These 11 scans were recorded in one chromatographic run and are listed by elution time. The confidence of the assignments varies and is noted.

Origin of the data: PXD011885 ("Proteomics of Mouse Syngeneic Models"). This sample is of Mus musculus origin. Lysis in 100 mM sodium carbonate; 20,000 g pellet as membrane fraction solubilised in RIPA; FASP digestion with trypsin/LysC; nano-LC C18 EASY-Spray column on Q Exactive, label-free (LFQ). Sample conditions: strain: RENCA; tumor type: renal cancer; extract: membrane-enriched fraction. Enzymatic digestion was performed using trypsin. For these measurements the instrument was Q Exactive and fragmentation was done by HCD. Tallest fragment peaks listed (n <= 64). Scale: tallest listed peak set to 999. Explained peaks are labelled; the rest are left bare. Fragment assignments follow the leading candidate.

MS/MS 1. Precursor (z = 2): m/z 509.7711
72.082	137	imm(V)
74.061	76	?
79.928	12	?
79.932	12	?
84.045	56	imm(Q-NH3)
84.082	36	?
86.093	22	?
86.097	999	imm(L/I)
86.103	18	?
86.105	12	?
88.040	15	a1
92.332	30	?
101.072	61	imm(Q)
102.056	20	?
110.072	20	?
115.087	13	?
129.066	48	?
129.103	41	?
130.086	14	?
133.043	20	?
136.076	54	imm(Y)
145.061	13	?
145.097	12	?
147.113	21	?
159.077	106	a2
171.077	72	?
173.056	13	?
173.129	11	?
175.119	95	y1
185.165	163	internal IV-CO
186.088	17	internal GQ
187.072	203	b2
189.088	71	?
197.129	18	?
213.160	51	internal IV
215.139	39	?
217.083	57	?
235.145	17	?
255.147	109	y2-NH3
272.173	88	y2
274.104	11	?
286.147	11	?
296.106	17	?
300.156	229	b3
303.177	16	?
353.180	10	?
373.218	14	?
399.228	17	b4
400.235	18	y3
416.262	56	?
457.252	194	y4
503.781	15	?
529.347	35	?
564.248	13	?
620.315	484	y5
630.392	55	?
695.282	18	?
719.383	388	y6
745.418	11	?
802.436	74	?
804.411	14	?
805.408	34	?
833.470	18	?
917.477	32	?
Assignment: DAIVYGQPR 99%

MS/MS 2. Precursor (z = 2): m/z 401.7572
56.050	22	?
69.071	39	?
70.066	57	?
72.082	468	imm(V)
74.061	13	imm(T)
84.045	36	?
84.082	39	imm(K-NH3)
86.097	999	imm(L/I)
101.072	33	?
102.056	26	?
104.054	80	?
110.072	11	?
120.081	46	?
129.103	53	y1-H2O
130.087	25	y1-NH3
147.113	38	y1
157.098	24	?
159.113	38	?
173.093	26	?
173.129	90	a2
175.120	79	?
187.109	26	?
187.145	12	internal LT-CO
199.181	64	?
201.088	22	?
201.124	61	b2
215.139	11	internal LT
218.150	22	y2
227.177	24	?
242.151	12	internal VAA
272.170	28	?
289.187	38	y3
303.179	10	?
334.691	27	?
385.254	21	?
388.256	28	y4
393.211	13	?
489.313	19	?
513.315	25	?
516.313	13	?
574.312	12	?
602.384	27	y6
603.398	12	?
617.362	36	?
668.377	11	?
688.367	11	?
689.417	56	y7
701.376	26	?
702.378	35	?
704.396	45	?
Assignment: ISLTVAAK 99%
Species: Mus musculus

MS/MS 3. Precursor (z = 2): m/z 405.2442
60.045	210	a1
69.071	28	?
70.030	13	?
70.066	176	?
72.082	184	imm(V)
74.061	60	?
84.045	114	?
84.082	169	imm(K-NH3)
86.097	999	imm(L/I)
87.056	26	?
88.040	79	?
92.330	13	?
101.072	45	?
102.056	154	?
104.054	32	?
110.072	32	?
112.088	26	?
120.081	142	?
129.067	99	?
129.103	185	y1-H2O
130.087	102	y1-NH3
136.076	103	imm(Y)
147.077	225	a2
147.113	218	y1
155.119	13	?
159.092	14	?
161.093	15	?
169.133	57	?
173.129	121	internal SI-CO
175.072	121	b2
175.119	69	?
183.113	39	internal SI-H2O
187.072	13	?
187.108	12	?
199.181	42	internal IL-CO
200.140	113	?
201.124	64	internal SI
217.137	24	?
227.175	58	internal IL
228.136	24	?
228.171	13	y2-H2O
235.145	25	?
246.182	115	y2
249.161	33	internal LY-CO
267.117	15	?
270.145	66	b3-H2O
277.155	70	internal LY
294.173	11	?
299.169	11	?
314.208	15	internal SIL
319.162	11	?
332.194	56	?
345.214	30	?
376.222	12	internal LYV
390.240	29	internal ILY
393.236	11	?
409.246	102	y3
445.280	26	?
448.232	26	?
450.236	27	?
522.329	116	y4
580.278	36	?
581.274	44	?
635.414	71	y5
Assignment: SSILYVK 99%
Species: Mus musculus

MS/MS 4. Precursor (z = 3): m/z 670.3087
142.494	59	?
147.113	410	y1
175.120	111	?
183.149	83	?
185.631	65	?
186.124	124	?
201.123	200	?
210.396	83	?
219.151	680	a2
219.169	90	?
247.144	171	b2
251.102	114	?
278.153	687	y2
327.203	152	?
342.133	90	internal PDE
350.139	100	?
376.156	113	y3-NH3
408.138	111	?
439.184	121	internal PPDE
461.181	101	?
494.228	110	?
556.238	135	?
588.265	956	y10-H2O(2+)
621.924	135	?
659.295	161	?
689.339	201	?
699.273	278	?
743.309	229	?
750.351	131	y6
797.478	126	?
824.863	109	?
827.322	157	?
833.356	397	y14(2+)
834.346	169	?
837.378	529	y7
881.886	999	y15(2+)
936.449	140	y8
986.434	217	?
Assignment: VFPPDEMEQVSNKDDMK 90%
Species: Mus musculus

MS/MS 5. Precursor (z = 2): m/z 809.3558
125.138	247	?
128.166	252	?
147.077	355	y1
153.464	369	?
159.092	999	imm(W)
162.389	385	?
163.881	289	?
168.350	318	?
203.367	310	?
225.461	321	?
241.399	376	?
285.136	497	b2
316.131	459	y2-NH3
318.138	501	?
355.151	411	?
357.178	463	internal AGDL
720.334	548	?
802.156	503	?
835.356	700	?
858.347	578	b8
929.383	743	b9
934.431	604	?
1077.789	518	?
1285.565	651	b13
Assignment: FHESDNGAAAGDLWQ 90%
Species: Mus musculus

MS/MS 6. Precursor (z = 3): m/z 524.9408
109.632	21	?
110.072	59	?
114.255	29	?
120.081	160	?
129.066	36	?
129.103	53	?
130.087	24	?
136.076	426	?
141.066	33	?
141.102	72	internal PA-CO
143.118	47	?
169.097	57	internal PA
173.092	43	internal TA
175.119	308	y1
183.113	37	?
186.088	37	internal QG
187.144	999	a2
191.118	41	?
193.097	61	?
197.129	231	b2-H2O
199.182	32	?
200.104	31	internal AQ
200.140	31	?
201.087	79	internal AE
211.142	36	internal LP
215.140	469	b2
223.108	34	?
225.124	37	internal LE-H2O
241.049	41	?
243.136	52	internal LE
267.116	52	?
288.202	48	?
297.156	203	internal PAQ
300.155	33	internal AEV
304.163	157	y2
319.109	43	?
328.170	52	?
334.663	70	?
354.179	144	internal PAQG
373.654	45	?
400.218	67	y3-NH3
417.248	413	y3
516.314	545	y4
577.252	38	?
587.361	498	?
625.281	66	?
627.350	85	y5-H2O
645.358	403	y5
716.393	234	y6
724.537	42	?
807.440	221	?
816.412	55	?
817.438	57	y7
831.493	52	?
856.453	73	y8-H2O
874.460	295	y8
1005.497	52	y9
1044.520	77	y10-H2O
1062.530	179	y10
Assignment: TLPAQGMGTAEVLER 99%
Species: Mus musculus

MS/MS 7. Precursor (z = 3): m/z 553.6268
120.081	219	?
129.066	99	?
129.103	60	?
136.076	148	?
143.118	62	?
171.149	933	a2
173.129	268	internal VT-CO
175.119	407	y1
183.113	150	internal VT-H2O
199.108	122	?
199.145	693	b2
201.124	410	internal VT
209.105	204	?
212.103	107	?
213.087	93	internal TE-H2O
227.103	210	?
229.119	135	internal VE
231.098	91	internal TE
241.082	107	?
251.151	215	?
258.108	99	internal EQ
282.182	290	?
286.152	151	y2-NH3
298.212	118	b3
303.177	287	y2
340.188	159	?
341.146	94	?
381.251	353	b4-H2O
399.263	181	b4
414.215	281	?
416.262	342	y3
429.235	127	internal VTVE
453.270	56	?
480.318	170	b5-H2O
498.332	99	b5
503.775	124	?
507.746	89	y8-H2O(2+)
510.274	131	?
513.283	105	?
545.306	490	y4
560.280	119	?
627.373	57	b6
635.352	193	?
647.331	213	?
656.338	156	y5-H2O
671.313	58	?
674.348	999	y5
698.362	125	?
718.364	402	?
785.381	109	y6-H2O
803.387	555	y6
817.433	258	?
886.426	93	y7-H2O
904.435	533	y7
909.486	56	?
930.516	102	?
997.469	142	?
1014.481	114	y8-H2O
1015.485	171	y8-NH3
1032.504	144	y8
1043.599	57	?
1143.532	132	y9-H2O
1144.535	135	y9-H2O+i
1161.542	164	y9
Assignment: VVVTVEQTEEELQR 99%
Species: Mus musculus
Probable co-eluting peptide: IHYVGQNEPELLVAHAYTR (4+, m/z 553.29): b2 251.151, b3 414.215, b4 513.283, y5 647.331, b6 698.362, y6 718.364, y7 817.433, y8 930.516, y9 1043.599

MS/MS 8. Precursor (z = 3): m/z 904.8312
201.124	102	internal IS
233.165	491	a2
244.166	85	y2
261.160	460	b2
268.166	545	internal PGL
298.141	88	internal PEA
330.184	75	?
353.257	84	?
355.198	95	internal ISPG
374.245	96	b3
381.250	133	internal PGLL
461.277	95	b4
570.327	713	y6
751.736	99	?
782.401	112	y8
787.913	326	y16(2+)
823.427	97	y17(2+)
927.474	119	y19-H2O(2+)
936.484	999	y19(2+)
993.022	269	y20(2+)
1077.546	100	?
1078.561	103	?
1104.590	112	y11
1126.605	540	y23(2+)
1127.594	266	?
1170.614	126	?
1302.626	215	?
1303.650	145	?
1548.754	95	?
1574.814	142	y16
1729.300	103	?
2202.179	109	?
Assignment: LFISPGLLPEAPTQSGPPKPDPAGTPK 90%
Species: Mus musculus

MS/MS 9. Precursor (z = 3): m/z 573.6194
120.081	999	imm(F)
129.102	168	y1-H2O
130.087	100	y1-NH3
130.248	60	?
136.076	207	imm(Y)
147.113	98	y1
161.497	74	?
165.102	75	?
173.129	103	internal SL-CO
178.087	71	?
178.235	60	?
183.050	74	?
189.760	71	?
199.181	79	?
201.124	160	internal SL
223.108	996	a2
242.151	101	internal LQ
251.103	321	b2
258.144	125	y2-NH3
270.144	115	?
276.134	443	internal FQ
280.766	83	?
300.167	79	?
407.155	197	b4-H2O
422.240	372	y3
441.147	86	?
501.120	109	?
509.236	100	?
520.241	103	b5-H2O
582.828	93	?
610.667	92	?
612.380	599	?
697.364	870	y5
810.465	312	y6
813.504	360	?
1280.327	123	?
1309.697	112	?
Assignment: SYSSLQQDIFQFQK 90%
Species: Mus musculus

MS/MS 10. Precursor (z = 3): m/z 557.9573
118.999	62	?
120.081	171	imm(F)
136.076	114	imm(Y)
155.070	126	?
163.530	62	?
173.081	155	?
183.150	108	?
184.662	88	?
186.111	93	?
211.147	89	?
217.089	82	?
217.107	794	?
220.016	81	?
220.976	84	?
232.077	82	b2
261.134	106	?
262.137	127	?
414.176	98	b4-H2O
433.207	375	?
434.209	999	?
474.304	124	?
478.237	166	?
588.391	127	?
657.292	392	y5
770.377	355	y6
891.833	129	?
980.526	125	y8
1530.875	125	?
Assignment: AC[Carbamidomethyl]SILFPLIYSEMK 90%
Species: Mus musculus

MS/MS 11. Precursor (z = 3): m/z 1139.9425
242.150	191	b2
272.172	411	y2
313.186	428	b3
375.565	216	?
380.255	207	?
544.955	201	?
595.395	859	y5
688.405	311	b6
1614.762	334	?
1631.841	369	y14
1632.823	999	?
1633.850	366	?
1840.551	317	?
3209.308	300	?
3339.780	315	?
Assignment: LQALVYPVLQALDFNTPSYQQSMNTPILPR 60% / another sequence or form 40%